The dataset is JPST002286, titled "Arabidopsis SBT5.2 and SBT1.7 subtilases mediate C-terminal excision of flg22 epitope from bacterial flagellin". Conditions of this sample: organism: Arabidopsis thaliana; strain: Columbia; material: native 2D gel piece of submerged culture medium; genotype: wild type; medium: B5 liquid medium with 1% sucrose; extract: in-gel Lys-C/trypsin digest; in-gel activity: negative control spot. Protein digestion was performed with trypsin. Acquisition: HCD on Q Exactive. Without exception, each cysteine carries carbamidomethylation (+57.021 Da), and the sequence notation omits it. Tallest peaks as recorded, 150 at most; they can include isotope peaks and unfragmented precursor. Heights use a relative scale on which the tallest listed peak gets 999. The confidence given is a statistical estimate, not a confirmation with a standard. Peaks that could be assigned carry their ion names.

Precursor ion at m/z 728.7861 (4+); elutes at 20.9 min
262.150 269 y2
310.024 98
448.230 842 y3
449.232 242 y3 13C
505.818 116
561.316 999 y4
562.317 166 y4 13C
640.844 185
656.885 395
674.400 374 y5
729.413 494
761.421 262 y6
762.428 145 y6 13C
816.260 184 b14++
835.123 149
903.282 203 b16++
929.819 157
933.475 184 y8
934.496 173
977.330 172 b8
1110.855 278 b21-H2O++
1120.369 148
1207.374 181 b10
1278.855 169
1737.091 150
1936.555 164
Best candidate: MNRDDDDDDDHDGDSSSSGDSLLWSR 0.90
Molecular formula: C112H166N36O54S
Mass error: +2.8 ppm
Share of listed intensity explained: 65%
Backbone bonds with an ion: 10 of 25
Measured neutral mass: 2911.115 Da
Residues whose order the peaks leave open: M1-D8, H11-D14, G19-D20, S25-R26